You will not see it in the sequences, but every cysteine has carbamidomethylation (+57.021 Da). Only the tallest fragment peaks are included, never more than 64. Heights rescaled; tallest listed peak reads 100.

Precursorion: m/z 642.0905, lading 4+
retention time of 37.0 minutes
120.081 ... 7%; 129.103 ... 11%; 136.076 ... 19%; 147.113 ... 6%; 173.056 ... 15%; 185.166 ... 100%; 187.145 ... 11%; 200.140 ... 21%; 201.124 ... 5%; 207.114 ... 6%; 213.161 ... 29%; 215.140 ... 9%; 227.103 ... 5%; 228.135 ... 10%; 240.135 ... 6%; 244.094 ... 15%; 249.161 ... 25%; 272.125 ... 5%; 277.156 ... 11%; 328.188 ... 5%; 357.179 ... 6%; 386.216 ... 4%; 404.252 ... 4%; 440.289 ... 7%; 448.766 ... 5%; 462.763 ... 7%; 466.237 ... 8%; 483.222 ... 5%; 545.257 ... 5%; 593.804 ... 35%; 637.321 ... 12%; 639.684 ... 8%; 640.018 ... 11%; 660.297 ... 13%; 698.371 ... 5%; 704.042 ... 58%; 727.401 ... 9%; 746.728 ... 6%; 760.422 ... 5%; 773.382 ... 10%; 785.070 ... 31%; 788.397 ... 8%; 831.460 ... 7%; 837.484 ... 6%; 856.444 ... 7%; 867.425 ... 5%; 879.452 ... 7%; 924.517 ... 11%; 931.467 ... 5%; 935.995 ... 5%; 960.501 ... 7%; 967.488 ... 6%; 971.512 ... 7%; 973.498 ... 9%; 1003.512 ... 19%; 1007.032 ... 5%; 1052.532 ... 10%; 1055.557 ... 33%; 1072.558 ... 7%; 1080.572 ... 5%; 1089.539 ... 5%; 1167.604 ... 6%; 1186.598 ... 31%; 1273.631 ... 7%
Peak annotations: 147.11 = y1 +K; 404.25 = y3 +KE; 760.42 = y6 +DQI; 831.46 = y7 +A; 960.50 = y8 +E; 1089.54 = y9 +E; 1186.60 = y10 +P; 593.80 = y10 2+; 1273.63 = y11 +S; 637.32 = y11 2+; 879.45 = y15 2+; 936.00 = y16 2+ +I; 971.51 = y17 2+ +A; 1007.03 = y18 2+ +A; 1055.56 = y19 2+ +P; 704.04 = y19 3+; 746.73 = y21 3+ +GA; 785.07 = y22 3+ +D; 213.16 = b2 +LV; 328.19 = b3 +D; 129.10 = y1-H2O; 1072.56 = b21-H2O 2+; 185.17 = a2; 173.06 = int DG; 200.14 = int NI-CO; 201.12 = int IS; 227.10 = int PE; 228.14 = int NI; 240.14 = int APA; 244.09 = int EN; 272.13 = int VDG; 357.18 = int ENI
Suggested sequence: LVDGAPAAIKENISPEEADQIKEK
Estimated confidence: 0.99
Elemental formula: C111H185N29O40
Bond coverage: 15 of 23
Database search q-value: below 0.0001
Neutral mass: 2564.333 Da
Order taken from the database: L1-V2, G4-A5, K10-I13, D19-I21, K22-E23

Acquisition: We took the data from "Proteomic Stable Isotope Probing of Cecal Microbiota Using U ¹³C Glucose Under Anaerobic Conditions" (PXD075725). Sample conditions: organism: mouse cecal microbiota; treatment: 100% U-13C glucose labelling; medium: deoxygenated M9 medium with 0.3 g/L sodium thioglycolate; setting: anaerobic incubation. Cleavage enzyme: trypsin. Recorded with HCD fragmentation (instrument: Orbitrap Fusion Lumos).